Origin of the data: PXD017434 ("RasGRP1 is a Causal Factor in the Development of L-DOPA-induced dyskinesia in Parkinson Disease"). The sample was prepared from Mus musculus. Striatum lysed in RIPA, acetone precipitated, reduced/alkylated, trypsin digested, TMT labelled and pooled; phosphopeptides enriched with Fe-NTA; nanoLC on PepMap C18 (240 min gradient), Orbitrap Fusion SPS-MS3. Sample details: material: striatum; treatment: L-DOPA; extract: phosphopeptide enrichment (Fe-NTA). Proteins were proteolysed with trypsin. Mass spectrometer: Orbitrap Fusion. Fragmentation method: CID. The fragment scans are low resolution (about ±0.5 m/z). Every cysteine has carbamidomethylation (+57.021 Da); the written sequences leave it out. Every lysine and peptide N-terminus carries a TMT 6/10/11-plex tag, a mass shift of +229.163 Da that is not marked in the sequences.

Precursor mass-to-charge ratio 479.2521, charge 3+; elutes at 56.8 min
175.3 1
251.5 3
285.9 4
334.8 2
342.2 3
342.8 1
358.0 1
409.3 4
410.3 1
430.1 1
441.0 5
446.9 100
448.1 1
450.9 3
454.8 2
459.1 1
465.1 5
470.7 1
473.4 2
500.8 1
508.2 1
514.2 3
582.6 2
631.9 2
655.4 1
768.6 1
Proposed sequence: RDS[Phospho]LFVPHR
Estimated confidence: high
PTMs: phosphorylation on S3
Elemental formula: C58[13C]4H100N18[15N]O18P
Theoretical neutral mass: 1434.7336 Da
Bond coverage: 2 of 8
Precursor neutral mass: 1434.734 Da
Annotated peaks:
446.9	prec-H3PO4³⁺
285.9	b3-H3PO4²⁺
409.3	y3
342.2	b4-H3PO4²⁺
582.6	b8-H3PO4²⁺
655.4	y5